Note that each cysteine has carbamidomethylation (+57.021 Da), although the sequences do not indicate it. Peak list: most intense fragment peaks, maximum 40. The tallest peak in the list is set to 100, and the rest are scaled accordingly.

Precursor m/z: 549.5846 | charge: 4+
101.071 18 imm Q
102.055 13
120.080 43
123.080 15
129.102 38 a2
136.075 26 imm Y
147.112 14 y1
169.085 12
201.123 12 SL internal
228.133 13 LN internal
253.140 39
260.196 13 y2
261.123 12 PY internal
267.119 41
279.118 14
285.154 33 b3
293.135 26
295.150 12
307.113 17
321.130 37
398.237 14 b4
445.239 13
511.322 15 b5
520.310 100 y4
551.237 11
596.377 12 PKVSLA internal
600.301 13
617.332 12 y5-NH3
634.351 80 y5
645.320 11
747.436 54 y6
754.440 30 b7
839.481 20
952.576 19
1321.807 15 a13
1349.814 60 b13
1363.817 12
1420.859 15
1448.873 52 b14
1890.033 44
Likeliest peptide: VGQLLKDPKVSLAVLNPYIK [0.98]
Molecular formula: C103H175N25O27
Monoisotopic mass: 2194.3089 Da
Cleavages seen: 10 of 19
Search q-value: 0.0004
Protein match: ATP synthase peripheral stalk subunit OSCP, mitochondrial (Atp5po, Q9DB20)
Location: 65-84
Protein's organism: Mus musculus
Precursor neutral mass: 2194.309 Da

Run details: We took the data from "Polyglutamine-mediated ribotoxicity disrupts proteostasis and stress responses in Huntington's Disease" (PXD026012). Species in the dataset: Homo sapiens and Mus musculus. Digestion of the proteins employed trypsin. Fragment peaks have been charge-reduced to 1+ wherever their charge could be determined.